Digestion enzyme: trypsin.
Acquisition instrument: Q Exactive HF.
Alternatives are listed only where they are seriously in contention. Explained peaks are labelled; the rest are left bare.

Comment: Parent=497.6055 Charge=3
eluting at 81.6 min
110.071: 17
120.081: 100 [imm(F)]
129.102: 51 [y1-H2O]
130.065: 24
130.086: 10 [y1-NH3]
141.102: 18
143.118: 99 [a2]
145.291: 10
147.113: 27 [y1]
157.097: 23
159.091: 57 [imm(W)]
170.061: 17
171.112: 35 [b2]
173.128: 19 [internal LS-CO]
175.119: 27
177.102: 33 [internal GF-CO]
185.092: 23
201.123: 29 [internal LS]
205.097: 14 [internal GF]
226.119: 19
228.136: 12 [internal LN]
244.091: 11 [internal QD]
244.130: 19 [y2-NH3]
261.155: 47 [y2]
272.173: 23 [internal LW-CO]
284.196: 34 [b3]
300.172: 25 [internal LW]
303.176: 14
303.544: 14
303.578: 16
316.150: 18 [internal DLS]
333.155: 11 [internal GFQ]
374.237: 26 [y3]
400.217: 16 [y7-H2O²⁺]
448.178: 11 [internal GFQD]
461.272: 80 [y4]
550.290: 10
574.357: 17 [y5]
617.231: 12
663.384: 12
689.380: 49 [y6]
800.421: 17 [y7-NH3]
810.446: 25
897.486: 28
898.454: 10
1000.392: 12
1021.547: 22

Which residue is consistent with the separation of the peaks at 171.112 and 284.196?
The gap equals 113.084 and corresponds to leucine or isoleucine (L/I), which has a residue mass of 113.084.

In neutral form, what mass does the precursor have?
Subtract 1.00728 from the m/z and multiply the result by 3: 1489.795 Da.

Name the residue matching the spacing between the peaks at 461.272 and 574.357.
The spacing of 113.085 matches leucine or isoleucine (L/I), whose residue mass is 113.084.

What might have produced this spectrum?
GLLWGFQDLSLNK (confident)

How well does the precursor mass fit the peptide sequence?
The error is +1.2 ppm, given a calculated m/z of 497.6049.

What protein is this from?
Lysophospholipid acyltransferase 5 (LPCAT3, Q3SZL3), residues 16 to 28.

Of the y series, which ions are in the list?
y1, y2, y3, y4, y5 and y6.